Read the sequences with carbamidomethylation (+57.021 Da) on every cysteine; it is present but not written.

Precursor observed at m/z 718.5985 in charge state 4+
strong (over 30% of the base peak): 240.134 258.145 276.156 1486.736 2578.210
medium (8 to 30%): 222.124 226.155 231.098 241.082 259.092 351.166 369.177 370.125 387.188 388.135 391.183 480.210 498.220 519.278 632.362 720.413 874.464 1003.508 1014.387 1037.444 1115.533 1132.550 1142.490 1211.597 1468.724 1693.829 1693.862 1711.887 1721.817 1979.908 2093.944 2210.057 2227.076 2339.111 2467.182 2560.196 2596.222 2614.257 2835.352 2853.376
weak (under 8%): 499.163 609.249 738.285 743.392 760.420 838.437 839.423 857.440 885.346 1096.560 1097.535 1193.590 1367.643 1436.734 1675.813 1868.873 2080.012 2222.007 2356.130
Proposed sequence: EKEEEEEEKPKPGSIEENQLKDEK
P(correct): 0.99
Close rivals: none close
Error: -0.7 ppm
Explained intensity: 75%
Bonds covered: 12 of 23
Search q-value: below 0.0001
Residues whose order the peaks leave open: E1-K2, E4-K9, P10-K11, P12-I15, E23-K24
Identified fragments: 226.155 int(KP); 231.098 int(EE-CO); 240.134 b(2)-H2O; 241.082 int(EE-H2O); 258.145 b(2); 259.092 int(EE); 276.156 y(2); 369.177 b(3)-H2O; 370.125 int(EEE-H2O); 387.188 b(3); 388.135 int(EEE); 391.183 y(3); 498.220 b(4)-H2O; 519.278 y(4); 632.362 y(5); 743.392 y(6)-NH3; 760.420 y(6); 857.440 y(7)-NH3; 874.464 y(7); 885.346 b(7)-H2O; 1003.508 y(8); 1014.387 b(8)-H2O; 1132.550 y(9); 1142.490 b(9)-H2O; 1367.643 b(11)-H2O; 1468.724 y(13)-H2O; 1486.736 y(13); 1693.862 y(15)-H2O; 1711.887 y(15); 1721.817 b(15)-H2O; 1868.873 b(16); 1979.908 b(17)-H2O; 2093.944 b(18)-H2O; 2222.007 b(19)-H2O; 2339.111 y(20)-NH3; 2467.182 y(21)-H2O; 2578.210 b(22)-H2O; 2596.222 b(22); 2614.257 y(22)

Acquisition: The sample material stems from Ovis aries. Recorded for this sample: material: primary lymphatic muscle cells (cultured); medium: DMEM high glucose with 10% fetal bovine serum; pooling: cells pooled from three sheep by leg of origin. Proteolytic enzyme: trypsin. Instrument for these spectra: Q Exactive.